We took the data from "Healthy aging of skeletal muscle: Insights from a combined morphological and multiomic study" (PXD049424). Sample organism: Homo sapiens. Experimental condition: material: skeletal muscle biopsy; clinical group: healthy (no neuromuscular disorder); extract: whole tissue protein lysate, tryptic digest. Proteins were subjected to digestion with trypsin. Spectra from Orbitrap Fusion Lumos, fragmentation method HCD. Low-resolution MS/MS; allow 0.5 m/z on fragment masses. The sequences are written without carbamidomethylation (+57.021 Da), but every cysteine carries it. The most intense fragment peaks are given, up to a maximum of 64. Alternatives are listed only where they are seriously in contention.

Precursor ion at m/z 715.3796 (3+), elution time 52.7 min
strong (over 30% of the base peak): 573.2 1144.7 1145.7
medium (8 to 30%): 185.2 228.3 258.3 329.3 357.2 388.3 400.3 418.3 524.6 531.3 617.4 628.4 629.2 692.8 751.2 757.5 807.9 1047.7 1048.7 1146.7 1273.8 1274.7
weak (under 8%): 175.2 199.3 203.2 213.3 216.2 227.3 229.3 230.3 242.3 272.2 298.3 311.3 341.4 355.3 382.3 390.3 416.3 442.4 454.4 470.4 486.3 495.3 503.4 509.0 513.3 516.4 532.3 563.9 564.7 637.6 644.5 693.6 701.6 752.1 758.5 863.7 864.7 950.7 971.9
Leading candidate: DSSGALIVQEPPSFVTKPGSK - 0.99
Calculated mass: 2143.1161 Da; Intensity explained: 68%; Cleavages seen: 13 of 20; Order not shown by the fragments: D1-S2, S3-A5, F14-V15, P18-K21
Matched peaks: 388.3 = y4 | 516.4 = y5 | 617.4 = y6 | 863.7 = y8 | 950.7 = y9 | 1047.7 = y10 | 524.6 = y10(2+) | 1144.7 = y11 | 573.2 = y11(2+) | 1273.8 = y12 | 637.6 = y12(2+) | 701.6 = y13(2+) | 751.2 = y14(2+) | 807.9 = y15(2+) | 203.2 = b2 | 418.3 = b5 | 531.3 = b6 | 644.5 = b7 | 216.2 = y2-H2O | 563.9 = y11-H2O(2+) | 628.4 = y12-H2O(2+) | 272.2 = b3-H2O | 329.3 = b4-H2O | 400.3 = b5-H2O | 513.3 = b6-H2O | 175.2 = a2 | 503.4 = a6 | 532.3 = b6 M+1 | 1048.7 = y10 M+1 | 1145.7 = y11 M+1 | 1274.7 = y12 M+1